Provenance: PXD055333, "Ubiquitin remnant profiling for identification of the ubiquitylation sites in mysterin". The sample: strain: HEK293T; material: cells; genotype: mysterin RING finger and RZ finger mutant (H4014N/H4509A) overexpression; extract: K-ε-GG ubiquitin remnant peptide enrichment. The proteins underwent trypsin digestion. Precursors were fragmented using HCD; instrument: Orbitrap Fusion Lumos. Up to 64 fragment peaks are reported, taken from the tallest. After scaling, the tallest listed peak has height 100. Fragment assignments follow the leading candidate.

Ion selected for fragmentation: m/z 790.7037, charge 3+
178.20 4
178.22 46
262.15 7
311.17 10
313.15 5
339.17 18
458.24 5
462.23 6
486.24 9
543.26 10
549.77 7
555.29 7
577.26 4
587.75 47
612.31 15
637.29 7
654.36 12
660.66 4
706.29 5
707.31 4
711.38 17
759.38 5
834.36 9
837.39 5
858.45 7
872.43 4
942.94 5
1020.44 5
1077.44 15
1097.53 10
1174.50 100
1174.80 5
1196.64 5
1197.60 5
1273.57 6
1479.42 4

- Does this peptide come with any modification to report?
  Yes, list cyclisation to pyroglutamate on the N-terminus and a diglycine remnant of ubiquitin on K9.

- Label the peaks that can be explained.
  y_2 = 262.15, y_4 = 462.23, y_5 = 577.26, y_6 = 706.29, y_7 = 834.36, y_10 = 1077.44, y_11 = 1174.50, y_11 2+ = 587.75, y_12 = 1273.57, y_12 2+ = 637.29, y_17 2+ = 942.94, b_3 = 339.17, b_4 = 486.24, b_5 = 543.26, b_9 = 1097.53, b_8-H2O = 837.39, a_3 = 311.17, a_4 = 458.24, internal-PSQK[+114.0429] = 555.29, internal-PSQK[+114.0429]V = 654.36

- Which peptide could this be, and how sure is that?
  [-17.0265]-QNIFGPSQK[+114.0429]VPGGEQEDAESR (very high)

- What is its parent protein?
  E3 ubiquitin-protein ligase RNF213 (RNF213, Q63HN8), residues 3020 to 3040.